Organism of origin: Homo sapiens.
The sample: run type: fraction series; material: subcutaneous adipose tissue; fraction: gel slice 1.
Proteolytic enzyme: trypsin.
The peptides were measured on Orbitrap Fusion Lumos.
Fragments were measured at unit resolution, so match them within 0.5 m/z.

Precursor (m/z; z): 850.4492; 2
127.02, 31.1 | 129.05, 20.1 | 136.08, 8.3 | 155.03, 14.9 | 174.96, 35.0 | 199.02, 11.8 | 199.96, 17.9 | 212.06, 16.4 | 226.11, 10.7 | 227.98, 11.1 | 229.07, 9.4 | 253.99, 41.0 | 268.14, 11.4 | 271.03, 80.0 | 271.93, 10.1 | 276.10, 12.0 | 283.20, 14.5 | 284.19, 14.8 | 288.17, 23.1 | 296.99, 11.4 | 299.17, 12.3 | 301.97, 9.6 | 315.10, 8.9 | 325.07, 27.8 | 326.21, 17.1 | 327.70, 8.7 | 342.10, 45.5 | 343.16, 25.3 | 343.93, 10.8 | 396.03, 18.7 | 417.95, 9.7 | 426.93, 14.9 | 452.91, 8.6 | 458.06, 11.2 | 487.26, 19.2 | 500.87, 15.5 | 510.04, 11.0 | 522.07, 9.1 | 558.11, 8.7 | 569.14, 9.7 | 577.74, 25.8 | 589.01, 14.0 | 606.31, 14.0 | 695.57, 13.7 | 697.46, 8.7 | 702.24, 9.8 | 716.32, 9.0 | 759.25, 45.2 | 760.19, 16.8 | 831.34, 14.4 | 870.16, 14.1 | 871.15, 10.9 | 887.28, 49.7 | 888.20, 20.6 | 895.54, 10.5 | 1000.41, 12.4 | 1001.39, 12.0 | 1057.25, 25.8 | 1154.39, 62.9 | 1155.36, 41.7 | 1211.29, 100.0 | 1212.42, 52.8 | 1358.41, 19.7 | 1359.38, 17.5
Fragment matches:
* 174.96 = y1 +R
* 487.26 = y5
* 558.11 = y6 +A
* 702.24 = y8 +GS
* 759.25 = y9 +G
* 887.28 = y10 +Q
* 1000.41 = y11 +L
* 500.87 = y11++
* 1057.25 = y12 +G
* 1154.39 = y13 +P
* 577.74 = y13++
* 1211.29 = y14 +G
* 606.31 = y14++
* 1358.41 = y15 +F
* 271.03 = b2 +VK[Carbamyl]
* 342.10 = b3 +A
* 227.98 = y2-H2O
* 253.99 = b2-NH3
* 325.07 = b3-NH3 or y3-H2O
* 760.19 = y9 13C
* 888.20 = y10 13C
* 1155.36 = y13 13C
* 1212.42 = y14 13C
* 1359.38 = y15 13C
Putative peptide: VK[Carbamyl]AFGPGLQGGSAGSPAR
Confidence in the match: 60%
Alternative assignments: [Carbamyl]-VKAFGPGLQGGSAGSPAR (prob. 30%)
These differ only in where the modification sits.
Protein: Filamin-A (FLNA, P21333)
Location: 1070-1087
Taxon: Homo sapiens
Measured neutral mass: 1698.884 Da